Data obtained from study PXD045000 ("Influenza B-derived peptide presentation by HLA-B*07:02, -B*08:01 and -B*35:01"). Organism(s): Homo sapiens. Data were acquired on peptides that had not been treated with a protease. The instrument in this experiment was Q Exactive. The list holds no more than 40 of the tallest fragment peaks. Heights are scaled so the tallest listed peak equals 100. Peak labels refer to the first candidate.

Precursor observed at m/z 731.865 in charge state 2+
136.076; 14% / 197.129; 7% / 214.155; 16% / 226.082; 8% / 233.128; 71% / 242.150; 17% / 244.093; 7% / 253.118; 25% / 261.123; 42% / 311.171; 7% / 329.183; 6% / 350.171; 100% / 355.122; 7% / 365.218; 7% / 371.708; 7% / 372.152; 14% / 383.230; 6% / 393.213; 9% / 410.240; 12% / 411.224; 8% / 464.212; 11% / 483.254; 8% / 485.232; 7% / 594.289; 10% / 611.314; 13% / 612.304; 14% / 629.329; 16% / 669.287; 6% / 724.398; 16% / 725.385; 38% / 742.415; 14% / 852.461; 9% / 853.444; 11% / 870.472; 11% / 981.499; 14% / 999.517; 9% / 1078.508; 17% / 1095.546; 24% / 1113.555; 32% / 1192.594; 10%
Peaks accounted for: [(253.12, "y2 +YA"), (350.17, "y3 +P"), (464.21, "y4 +N"), (242.15, "b2 +QL"), (329.18, "b3 +S"), (629.33, "b6 +VSN"), (742.42, "b7 +L"), (870.47, "b8 +Q"), (999.52, "b9 +E"), (1113.56, "b10 +N"), (311.17, "b3-H2O"), (410.24, "b4-H2O"), (411.22, "b4-NH3"), (611.31, "b6-H2O"), (612.30, "b6-NH3"), (724.40, "b7-H2O"), (725.39, "b7-NH3"), (852.46, "b8-H2O"), (853.44, "b8-NH3"), (981.50, "b9-H2O"), (1095.55, "b10-H2O"), (1192.59, "b11-H2O"), (214.16, "a2"), (226.08, "EN-H2O internal"), (233.13, "PY-CO internal"), (244.09, "EN internal"), (261.12, "PY internal"), (372.15, "QEN internal"), (136.08, "immonium Y")]
Putative peptide: QLSVSNLQENPYA
Reliability: confident, 99%
PTMs: none; Calculated monoisotopic mass: 1461.7100 Da; Explained intensity: 86%; Bonds covered: 8 of 12; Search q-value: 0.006; Protein: Protein CREG1 (CREG1, O75629); Species: Homo sapiens; Residues whose order the peaks leave open: Q1-L2, V4-N6, Y12-A13